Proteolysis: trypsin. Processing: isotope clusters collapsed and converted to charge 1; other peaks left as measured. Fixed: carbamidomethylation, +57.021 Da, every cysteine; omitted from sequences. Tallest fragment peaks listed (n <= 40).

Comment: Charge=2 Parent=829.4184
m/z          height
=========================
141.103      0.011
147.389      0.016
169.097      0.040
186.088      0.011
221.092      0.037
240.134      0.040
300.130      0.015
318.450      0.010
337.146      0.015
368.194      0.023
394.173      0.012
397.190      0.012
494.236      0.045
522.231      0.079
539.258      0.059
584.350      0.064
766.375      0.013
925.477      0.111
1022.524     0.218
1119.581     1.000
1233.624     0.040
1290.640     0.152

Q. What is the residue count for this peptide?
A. Its length is 16 residues.

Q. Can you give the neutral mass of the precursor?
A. Taking the proton mass 1.00728 off the m/z and then multiplying by 2 gives 1656.822 Da.

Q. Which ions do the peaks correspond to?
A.
  584.350 y5
  925.477 y8 +PED
  1022.524 y9 +P
  1119.581 y10 +P
  1233.624 y11 +N
  1290.640 y12 +G
  169.097 b2 +PA
  240.134 b3 +A
  368.194 b4 +Q
  539.258 b6 +GN
  522.231 b6-17
  141.103 a2
  186.088 internal-QG
  300.130 internal-QGN

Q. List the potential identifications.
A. PAAQGNPPPEDQAPLR
Probability correct: 0.99

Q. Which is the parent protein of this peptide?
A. Uncharacterized protein LOC113495269 isoform X1 (LOC113495269, A0A7E5VN75, Trichoplusia ni), residues 52 to 67.

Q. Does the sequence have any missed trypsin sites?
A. There are none.